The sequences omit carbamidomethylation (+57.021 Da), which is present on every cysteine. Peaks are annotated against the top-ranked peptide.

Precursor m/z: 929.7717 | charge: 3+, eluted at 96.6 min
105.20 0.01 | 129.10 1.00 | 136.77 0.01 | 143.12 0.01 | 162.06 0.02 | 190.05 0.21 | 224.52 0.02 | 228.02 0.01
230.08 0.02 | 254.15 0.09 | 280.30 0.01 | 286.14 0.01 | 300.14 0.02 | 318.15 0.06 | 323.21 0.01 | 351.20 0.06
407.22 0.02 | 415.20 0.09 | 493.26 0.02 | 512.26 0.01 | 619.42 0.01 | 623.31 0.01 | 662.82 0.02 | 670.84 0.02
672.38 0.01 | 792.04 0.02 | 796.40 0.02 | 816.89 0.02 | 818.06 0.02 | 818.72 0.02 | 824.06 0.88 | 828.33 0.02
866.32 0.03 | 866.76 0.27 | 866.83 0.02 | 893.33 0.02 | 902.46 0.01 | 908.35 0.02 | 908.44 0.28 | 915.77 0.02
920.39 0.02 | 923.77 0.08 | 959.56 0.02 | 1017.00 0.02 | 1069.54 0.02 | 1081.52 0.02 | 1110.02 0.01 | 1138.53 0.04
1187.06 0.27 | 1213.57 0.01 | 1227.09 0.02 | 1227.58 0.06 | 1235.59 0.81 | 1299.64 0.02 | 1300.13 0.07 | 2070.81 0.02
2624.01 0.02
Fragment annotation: y(7)++ (407.22), y(9)++ +AT (493.26), y(12)++ +PEE (670.84), y(19)++ (1017.00), y(20)++ +E (1081.52), y(21)++ +G (1110.02), y(22)++ +G (1138.53), y(23)++ +P (1187.06), y(24)++ +P (1235.59), y(24)+++ (824.06), y(25)++ +K (1299.64), y(25)+++ (866.76), b(1) +[Acetyl]-M[Oxidation] (190.05), b(2) +K (318.15), b(3) +P (415.20), b(4) +P (512.26), y(7)-NH3 (796.40), y(24)-NH3++ (1227.09), b(2)-CH4SO (254.15), b(2)-H2O (300.14), b(3)-CH4SO (351.20), a(1) (162.06), precursor-CH4SO+++ (908.44), precursor-H2O+++ (923.77), internal TPS (286.14), internal KPP (323.21)
Interpretation: [Acetyl]-M[Oxidation]KPPGGESSNLFGSPEEATPSSRPNR
Probability correct: 0.90
PTMs: acetylation on the N-terminus and oxidation on M1 | Chemical formula: C116H183N35O43S | Mass error: +0.1 ppm | Bonds covered: 10 of 25 | Precursor neutral mass: 2786.293 Da | Residues whose order the peaks leave open: S8-S14, P15-E17, A18-T19, P20-R26

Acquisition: Material from Homo sapiens was analysed. Experimental condition: material: cells; strain: 143B.TK- and its rho0 derivative (mixed); method: SILAC labelling, Q Exactive; silac mix: rho0 cells versus parental 143B.TK- cells. The spectra were recorded with HCD fragmentation.